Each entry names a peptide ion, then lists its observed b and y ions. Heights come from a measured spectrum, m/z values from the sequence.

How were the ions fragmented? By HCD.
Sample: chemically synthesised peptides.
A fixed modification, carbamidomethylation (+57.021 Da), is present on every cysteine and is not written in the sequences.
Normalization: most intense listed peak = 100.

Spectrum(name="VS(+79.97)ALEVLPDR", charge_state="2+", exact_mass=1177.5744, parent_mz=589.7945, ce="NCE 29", peaks=[(175.1190,25,"y1"),(267.0740,7,"b2"),(338.1112,7,"b3"),(387.1987,64,"y3"),(500.2827,64,"y4"),(599.3511,75,"y5"),(728.3937,100,"y6"),(841.4778,41,"y7"),(912.5149,16,"y8"),(1079.5133,6,"y9")])

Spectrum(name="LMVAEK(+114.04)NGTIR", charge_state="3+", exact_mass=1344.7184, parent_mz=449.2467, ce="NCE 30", peaks=[(175.1190,28,"y1"),(245.1318,53,"b2"),(288.2030,14,"y2"),(344.2002,9,"b3"),(389.2507,16,"y3"),(393.7126,3,"b6(2+)"),(401.7301,25,"y6(2+)"),(415.2374,6,"b4"),(446.2722,60,"y4"),(466.2514,21,"y7(2+)"),(501.7700,62,"y8(2+)"),(551.3042,37,"y9(2+)"),(560.3151,100,"y5"),(616.8244,6,"y10(2+)"),(786.4178,4,"b6"),(802.4530,41,"y6"),(931.4955,40,"y7"),(1002.5327,47,"y8"),(1101.6011,2,"y9")])

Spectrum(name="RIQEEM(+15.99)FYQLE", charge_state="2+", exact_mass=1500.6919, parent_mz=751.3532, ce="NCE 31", peaks=[(148.0604,27,"y1"),(261.1445,56,"y2"),(270.1924,4,"b2"),(389.2031,9,"y3"),(398.2510,14,"b3"),(402.1895,35,"b6(2+)"),(475.7237,12,"b7(2+)"),(527.2936,12,"b4"),(552.2664,3,"y4"),(557.2553,12,"b8(2+)"),(656.3362,18,"b5"),(677.8267,12,"b10(2+)"),(803.3716,57,"b6"),(950.4400,100,"b7"),(1113.5034,50,"b8"),(1241.5619,64,"b9")])

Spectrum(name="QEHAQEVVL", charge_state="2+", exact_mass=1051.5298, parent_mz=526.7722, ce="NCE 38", peaks=[(132.1019,30,"y1"),(231.1703,29,"y2"),(258.1085,4,"b2"),(297.6352,7,"b5(2+)"),(362.1565,16,"b6(2+)"),(395.1674,23,"b3"),(466.2045,39,"b4"),(594.2631,31,"b5"),(723.3057,100,"b6"),(822.3741,37,"b7"),(921.4424,2,"b8")])

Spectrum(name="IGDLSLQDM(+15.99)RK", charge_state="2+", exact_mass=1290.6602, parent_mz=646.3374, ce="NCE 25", peaks=[(147.1128,5,"y1"),(171.1128,7,"b2"),(286.1397,67,"b3"),(303.2139,6,"y2"),(399.2238,14,"b4"),(403.7131,3,"y6(2+)"),(447.2291,16,"y7(2+)"),(450.2493,37,"y3"),(486.2558,17,"b5"),(503.7711,100,"y8(2+)"),(561.2846,47,"y9(2+)"),(565.2762,24,"y4"),(573.2846,7,"b10(2+)"),(589.7953,84,"y10(2+)"),(599.3399,9,"b6"),(693.3348,41,"y5"),(727.3985,6,"b7"),(806.4189,30,"y6"),(842.4254,15,"b8"),(893.4509,52,"y7"),(1006.5350,6,"y8"),(1121.5619,4,"y9"),(1145.5619,3,"b10"),(1178.5834,7,"y10")])

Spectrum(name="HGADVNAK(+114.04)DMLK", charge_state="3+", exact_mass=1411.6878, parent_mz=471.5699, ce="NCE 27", peaks=[(147.1128,48,"y1"),(195.0876,9,"b2"),(260.1969,19,"y2"),(266.1248,6,"b3"),(297.6352,6,"b6(2+)"),(374.7047,4,"y5(2+)"),(381.1517,100,"b4"),(391.2374,21,"y3"),(410.2233,21,"y6(2+)"),(454.2227,6,"b8(2+)"),(467.2448,7,"y7(2+)"),(480.2201,82,"b5"),(506.2643,65,"y4"),(511.7361,6,"b9(2+)"),(516.7789,7,"y8(2+)"),(594.2631,52,"b6"),(638.3217,3,"y11(2+)"),(665.3002,26,"b7"),(748.4022,53,"y5"),(819.4393,56,"y6"),(933.4822,11,"y7")])

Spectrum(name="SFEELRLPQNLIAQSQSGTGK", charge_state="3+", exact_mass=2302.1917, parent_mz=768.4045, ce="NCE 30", peaks=[(147.1128,3,"y1"),(204.1343,5,"y2"),(235.1077,24,"b2"),(305.1819,4,"y3"),(362.2034,11,"y4"),(364.1503,3,"b3"),(449.2354,16,"y5"),(493.1929,3,"b4"),(550.7904,4,"b9(2+)"),(577.2940,6,"y6"),(606.2770,3,"b5"),(607.8118,35,"b10(2+)"),(664.3539,63,"b11(2+)"),(666.3493,3,"y13(2+)"),(762.3781,22,"b6"),(792.3846,21,"y8"),(849.4683,8,"y16(2+)"),(863.4218,100,"y9"),(875.4622,29,"b7"),(906.0103,9,"y17(2+)"),(970.5316,12,"y18(2+)"),(976.5058,40,"y10"),(1035.0529,20,"y19(2+)"),(1089.5898,3,"y11"),(1100.5735,13,"b9"),(1203.6328,11,"y12"),(1214.6165,21,"b10"),(1327.7004,11,"b11")])